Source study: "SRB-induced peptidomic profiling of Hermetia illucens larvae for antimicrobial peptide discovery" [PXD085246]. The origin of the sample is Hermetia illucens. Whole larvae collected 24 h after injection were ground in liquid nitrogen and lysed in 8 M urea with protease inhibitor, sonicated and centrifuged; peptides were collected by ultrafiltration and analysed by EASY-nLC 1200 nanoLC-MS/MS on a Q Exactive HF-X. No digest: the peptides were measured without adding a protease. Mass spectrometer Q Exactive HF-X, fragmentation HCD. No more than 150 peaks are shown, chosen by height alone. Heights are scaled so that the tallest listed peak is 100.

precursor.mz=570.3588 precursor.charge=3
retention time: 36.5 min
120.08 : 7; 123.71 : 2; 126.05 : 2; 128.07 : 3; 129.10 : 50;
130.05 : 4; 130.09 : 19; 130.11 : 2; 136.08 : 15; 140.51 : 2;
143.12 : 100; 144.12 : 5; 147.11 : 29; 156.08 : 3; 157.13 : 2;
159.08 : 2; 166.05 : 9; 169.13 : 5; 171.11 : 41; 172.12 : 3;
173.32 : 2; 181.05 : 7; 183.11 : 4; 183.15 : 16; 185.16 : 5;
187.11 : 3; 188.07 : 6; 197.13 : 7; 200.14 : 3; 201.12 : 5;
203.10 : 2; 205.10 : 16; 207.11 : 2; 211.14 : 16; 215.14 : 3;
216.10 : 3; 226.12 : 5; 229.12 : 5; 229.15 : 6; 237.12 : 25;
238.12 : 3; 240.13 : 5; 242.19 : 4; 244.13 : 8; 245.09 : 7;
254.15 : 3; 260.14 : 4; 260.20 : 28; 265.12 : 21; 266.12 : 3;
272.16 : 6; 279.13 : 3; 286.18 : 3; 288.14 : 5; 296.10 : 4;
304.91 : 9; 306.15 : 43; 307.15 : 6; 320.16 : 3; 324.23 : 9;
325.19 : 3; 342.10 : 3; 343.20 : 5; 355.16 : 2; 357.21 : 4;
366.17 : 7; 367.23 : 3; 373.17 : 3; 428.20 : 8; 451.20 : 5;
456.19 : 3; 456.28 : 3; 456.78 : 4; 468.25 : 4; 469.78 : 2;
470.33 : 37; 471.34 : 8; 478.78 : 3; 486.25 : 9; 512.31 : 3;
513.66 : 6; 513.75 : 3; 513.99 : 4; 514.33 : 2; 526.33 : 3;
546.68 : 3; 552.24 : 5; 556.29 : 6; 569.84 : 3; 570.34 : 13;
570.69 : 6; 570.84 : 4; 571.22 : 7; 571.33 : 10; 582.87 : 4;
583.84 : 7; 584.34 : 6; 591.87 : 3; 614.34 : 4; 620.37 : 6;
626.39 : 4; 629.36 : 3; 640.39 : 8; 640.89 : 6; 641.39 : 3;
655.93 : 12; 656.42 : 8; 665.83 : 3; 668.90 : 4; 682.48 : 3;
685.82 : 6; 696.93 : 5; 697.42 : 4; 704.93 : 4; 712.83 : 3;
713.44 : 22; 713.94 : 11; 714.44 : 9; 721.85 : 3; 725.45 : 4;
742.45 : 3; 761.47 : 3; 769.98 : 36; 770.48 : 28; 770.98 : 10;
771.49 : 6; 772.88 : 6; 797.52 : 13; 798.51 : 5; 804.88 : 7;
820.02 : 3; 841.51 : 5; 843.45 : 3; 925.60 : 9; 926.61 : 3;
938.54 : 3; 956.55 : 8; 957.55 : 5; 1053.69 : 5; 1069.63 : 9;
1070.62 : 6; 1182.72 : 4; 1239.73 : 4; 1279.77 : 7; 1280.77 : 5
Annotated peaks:
m/z 147.11: y1 +K
m/z 260.20: y2 +L
m/z 470.33: y4 +PI
m/z 682.48: y6 +VI
m/z 797.52: y7 +D
m/z 925.60: y8 +K
m/z 1053.69: y9 +K
m/z 591.87: y10^2+ +E
m/z 655.93: y11^2+ +K
m/z 713.44: y12^2+ +D
m/z 769.98: y13^2+ +I
m/z 513.66: y13^3+
m/z 171.11: b2 +AV
m/z 456.78: b8^2+
m/z 1239.73: b11 +DVI
m/z 620.37: b11^2+
m/z 668.90: b12^2+ +P
m/z 725.45: b13^2+ +I
m/z 129.10: y1-H2O
m/z 130.09: y1-NH3
m/z 242.19: y2-H2O
m/z 582.87: y10-H2O^2+
m/z 704.93: y12-NH3^2+
m/z 761.47: y13-NH3^2+
m/z 143.12: a2
m/z 183.15: int. IP-CO
m/z 201.12: int. ID-CO
m/z 211.14: int. IP
m/z 229.12: int. ID
m/z 244.13: int. DK
m/z 324.23: int. IPI
m/z 355.16: int. DKE-H2O
m/z 357.21: int. IDK
m/z 373.17: int. DKE
m/z 456.28: int. VIDK
m/z 486.25: int. IDKE
m/z 130.11: y1-H2O 13C
m/z 144.12: a2 13C
m/z 172.12: b2 13C
m/z 471.34: y4 13C
m/z 713.94: y12^2+ 13C
m/z 714.44: y12^2+ 13C2
m/z 770.48: y13^2+ 13C
m/z 770.98: y13^2+ 13C2
m/z 771.49: y13^2+ 13C3
m/z 926.61: y8 13C
Matches: {"AVIDKEKKDVIPILK": "99%"}
Theoretical neutral mass: 1708.0499 Da
Protein match: Uncharacterized protein (HERILL_LOCUS137, A0A7R8YL45)
Organism: Hermetia illucens
Order not shown by the fragments: A1-V2, V10-I11